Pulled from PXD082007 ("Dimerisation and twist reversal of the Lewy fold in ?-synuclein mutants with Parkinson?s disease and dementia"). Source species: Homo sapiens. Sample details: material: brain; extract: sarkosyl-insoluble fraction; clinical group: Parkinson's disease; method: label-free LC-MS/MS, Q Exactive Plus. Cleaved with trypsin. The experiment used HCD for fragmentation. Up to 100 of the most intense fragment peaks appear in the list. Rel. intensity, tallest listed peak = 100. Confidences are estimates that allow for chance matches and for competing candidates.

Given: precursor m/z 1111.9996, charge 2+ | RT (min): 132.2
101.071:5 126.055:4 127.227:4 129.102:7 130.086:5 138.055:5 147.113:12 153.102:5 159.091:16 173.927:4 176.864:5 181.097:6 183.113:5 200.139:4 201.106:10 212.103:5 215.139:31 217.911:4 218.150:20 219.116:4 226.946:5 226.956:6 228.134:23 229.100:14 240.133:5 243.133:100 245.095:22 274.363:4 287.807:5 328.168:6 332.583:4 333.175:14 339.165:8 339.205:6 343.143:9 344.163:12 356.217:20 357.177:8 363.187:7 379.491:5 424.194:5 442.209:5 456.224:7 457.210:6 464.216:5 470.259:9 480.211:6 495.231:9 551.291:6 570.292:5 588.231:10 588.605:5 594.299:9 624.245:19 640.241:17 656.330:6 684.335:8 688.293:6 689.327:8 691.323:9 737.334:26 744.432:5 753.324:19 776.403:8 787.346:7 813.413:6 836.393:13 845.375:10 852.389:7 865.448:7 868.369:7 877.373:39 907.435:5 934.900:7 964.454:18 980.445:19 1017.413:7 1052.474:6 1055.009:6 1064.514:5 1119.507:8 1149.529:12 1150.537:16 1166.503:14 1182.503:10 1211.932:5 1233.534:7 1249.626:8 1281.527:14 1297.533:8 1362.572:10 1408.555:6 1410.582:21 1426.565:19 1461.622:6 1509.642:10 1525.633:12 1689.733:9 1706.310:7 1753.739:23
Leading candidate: IEINPM[Oxidation]VEDSDGAVLC[Carbamidomethyl]MDAK
Assignment confidence: 0.70
Not ruled out: IEINP[Oxidation]MVEDSDGAVLC[Carbamidomethyl]MDAK (0.25)
The site of the modification is ambiguous.
Protein match: Succinate--CoA ligase [ADP-forming] subunit beta, mitochondrial (SUCLA2, Q9P2R7)
Position in protein: 255-274
Species: Homo sapiens
Fragment annotation (first sequence): 129.102 y1-H2O; 130.086 y1-NH3; 147.113 y1; 200.139 y2-H2O; 212.103 int. NP; 215.139 a2; 218.150 y2; 228.134 int. IN; 243.133 b2; 245.095 int. PM[Oxidation]; 333.175 y3; 339.165 int. EIN-H2O; 344.163 int. PM[Oxidation]V; 356.217 b3; 357.177 int. EIN; 464.216 y4; 470.259 b4; 588.231 int. PM[Oxidation]VED; 624.245 y5; 737.334 y6; 813.413 b7; 836.393 y7; 845.375 y16-CH4SO^2; 868.369 y16-H2O^2; 877.373 y16^2; 907.435 y8; 964.454 y9; 1166.503 y11; 1281.527 y12; 1410.582 y13; 1509.642 y14; 1689.733 y16-CH4SO; 1753.739 y16